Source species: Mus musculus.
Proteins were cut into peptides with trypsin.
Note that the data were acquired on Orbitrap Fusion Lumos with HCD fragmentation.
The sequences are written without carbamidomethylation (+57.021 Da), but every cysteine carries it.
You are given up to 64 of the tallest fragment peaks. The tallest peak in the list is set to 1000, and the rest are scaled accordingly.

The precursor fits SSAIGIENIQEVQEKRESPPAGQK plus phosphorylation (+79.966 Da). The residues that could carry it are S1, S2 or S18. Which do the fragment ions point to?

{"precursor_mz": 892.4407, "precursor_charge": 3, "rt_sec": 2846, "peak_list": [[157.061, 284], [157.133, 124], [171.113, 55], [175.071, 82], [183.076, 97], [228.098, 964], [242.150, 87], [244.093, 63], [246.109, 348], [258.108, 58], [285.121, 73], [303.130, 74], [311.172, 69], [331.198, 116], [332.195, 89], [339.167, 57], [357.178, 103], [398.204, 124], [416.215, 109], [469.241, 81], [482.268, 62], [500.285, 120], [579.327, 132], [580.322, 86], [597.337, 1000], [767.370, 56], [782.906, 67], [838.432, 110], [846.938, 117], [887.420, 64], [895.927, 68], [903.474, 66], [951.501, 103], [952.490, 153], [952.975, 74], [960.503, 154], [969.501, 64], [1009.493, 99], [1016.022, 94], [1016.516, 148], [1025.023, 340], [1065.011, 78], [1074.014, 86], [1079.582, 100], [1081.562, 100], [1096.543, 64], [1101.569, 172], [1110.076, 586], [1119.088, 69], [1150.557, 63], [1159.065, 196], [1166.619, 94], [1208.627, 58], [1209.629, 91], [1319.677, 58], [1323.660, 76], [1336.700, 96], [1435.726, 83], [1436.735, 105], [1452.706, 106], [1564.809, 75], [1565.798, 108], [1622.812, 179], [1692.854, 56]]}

The modified residue is S18: SSAIGIENIQEVQEKRES(ph)PPAGQK. Placement on S18 fits b3 at 246.109, b5 at 416.215 and y20²⁺ at 1159.065; placement on S2 does not. Compatible with b3 at 246.109, b5 at 416.215 and y20²⁺ at 1159.065: S18. Not compatible: S1.

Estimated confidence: 99%
Peak identities: y3 (332.195); y5 (500.285); y6 (597.337); y13²⁺ (767.370); y15²⁺ (895.927); y17²⁺ (1009.493); y18²⁺ (1074.014); y20²⁺ (1159.065); b2 (175.071); b3 (246.109); b5 (416.215); y9-H3PO4 (951.501); y11-H3PO4 (1208.627); y12-H3PO4 (1336.700); y14-H3PO4 (1564.809); y14-H3PO4²⁺ (782.906); y15-H3PO4 (1692.854); y15-H3PO4²⁺ (846.938); y15-NH3²⁺ (887.420); y16-H3PO4²⁺ (903.474); y17-H3PO4²⁺ (960.503); y18-H3PO4²⁺ (1025.023); y18-H2O²⁺ (1065.011); y19-H3PO4²⁺ (1081.562); y20-H3PO4²⁺ (1110.076); y20-NH3²⁺ (1150.557); y21-H3PO4²⁺ (1166.619); b2-H2O (157.061); b3-H2O (228.098); b5-H2O (398.204); internal IG (171.113); internal IQ (242.150); internal EN (244.093); internal QE (258.108); internal IEN-H2O (339.167); internal IEN (357.178)